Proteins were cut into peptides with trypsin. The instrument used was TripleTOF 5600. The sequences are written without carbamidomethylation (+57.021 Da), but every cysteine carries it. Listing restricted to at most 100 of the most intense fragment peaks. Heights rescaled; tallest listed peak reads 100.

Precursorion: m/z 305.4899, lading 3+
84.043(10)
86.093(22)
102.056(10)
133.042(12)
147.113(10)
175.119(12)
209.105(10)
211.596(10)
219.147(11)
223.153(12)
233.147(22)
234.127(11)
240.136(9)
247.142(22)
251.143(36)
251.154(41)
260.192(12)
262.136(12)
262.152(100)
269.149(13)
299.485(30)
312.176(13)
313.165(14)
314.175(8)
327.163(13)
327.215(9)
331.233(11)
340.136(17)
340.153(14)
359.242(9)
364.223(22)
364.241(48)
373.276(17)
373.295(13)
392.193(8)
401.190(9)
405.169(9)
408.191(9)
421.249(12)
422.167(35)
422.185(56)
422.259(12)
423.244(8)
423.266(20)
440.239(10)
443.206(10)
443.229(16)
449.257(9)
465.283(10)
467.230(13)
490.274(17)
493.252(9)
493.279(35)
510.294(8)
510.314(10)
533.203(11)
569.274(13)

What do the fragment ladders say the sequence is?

Charge 3+ and m/z 305.4899 put the neutral mass of the precursor at 913.448 Da.

The y-ion series, read from the C-terminus, with a start of 19.018 (water plus a proton):
y1 175.119: +156.101 = R
y2 262.152: +87.033 = S
y3 422.185: +160.033 = C(+57.02)
MH+ exceeds the last y ion by 492.27, corresponding to an unassigned stretch

b series, N-terminal residue first, counted from a proton (1.007):
b2 251.154: +250.147 = a gap that could be H + L/I
b3 364.241: +113.087 = L/I
b4 493.279: +129.038 = E
Gap between the last b ion and the whole peptide (MH+, less water): 403.17 = an unassigned stretch

The steps fix [250.147 Da]LECSR, where a mass stands for residues that they leave open. Leu and Ile weigh the same, so both are written L.

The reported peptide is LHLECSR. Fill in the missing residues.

Gap 250.147 -> LH (250.143)
Whole peptide: calculated 913.444 Da, measured 913.448.

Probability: 98%
Matched peaks:
y1 +R 175.119
y2 +S 262.152
y3 +C 422.185
y3²⁺ 211.596
y6²⁺ +HLE 401.190
b2 +LH 251.154
b3 +L 364.241
b4 +E 493.279
b4²⁺ 247.142
b5²⁺ +C 327.163
y4-H2O 533.203
a2 223.153
a4 465.283
prec-H2O³⁺ 299.485
L/I immonium 86.093
E immonium 102.056
C(cam) immonium 133.042